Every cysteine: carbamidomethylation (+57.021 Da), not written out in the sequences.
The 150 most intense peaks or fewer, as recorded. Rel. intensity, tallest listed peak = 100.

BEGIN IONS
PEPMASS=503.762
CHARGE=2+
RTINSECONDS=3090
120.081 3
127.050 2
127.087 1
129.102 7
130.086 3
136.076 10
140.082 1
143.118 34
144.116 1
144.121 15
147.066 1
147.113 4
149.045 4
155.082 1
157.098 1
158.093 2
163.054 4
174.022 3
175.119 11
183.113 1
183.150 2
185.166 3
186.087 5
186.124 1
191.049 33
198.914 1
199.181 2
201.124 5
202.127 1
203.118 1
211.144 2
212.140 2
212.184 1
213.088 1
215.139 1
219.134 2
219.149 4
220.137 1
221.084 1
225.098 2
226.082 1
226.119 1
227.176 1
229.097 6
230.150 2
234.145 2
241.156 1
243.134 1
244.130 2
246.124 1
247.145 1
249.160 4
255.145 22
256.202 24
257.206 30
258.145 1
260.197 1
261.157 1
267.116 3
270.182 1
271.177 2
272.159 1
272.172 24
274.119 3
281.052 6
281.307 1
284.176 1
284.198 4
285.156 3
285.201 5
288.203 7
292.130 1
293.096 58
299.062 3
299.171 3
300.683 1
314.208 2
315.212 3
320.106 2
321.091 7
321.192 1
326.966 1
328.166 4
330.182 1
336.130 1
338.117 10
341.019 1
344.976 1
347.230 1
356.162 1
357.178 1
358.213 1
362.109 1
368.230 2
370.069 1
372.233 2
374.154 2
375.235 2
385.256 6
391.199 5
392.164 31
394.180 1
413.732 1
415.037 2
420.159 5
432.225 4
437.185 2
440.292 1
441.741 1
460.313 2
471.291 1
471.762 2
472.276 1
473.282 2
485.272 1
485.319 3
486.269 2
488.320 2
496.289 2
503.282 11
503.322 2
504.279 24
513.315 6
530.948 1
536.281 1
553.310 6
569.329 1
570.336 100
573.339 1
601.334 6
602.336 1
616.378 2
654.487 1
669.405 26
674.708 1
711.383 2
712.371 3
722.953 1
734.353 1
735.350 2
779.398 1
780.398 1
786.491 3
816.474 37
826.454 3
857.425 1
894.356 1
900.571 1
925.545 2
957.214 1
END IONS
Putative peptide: (+43.01)-M(+15.99)FVGQIPR
Est. probability: 99%
Modified residues: carbamylation on the N-terminus and oxidation on M1
Chemical formula: C44H71N13O12S
Theoretical neutral mass: 1005.5066 Da
Explained intensity: 43%
Cleavages seen: 7 of 7
Taxon: Homo sapiens
Explained peaks:
| m/z | ion |
|---|---|
| 175.119 | y(1) |
| 272.172 | y(2) |
| 385.256 | y(3) |
| 513.315 | y(4) |
| 570.336 | y(5) |
| 669.405 | y(6) |
| 816.474 | y(7) |
| 191.049 | b(1) |
| 338.117 | b(2) |
| 437.185 | b(3) |
| 735.350 | b(6) |
| 158.093 | y(1)-17 |
| 255.145 | y(2)-17 |
| 368.230 | y(3)-17 |
| 496.289 | y(4)-17 |
| 553.310 | y(5)-17 |
| 274.119 | b(2)-64 |
| 320.106 | b(2)-18 |
| 163.054 | a(1) |
| 471.762 | precursor-64^2 |
| 129.102 | int. VG-28 |
| 157.098 | int. VG |
| 183.150 | int. IP-28 |
| 186.087 | int. GQ |
| 211.144 | int. IP |
| 219.149 | int. FV-28 |
| 247.145 | int. FV |
| 285.156 | int. VGQ |
| 299.171 | int. GQI |
| 432.225 | int. FVGQ |
| 120.081 | imm. F |

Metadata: Material from Homo sapiens was analysed. The sample: clinical group: histologically normal; time: adult; material: CD4+ T cells; extract: basic reversed-phase peptide fractionation; method: basic reversed-phase fractionation, LTQ Orbitrap Elite; fraction: 18. Peptides were produced with trypsin as the protease. Ions fragmented via HCD.